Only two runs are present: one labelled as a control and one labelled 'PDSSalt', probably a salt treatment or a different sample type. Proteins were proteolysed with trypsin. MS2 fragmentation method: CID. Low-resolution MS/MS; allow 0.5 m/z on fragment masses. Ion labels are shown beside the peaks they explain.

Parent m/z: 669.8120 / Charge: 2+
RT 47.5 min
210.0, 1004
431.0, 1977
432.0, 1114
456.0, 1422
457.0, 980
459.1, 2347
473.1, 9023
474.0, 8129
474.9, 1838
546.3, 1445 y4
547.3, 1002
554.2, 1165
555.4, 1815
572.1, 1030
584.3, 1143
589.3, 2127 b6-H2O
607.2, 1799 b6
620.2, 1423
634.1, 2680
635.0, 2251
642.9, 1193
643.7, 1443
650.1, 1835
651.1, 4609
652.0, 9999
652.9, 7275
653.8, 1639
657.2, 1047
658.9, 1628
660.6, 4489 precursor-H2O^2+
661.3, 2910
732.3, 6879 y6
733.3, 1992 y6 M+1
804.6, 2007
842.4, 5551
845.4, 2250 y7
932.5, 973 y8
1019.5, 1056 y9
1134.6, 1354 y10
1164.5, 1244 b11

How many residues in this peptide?
12 residues.

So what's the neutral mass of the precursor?
1337.609 Da, where the mass equals 2 times (m/z − 1.00728).

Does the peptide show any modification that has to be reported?
None to report.

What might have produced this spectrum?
{"GFDSSLGEEEIR": 0.99}

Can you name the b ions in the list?
b6 and b11.

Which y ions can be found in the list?
y4, y6, y7, y8, y9 and y10.

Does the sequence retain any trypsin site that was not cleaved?
No missed sites.

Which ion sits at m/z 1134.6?
Identity of m/z 1134.6: y10 - the last 10 residues (DSSLGEEEIR), charge 1+.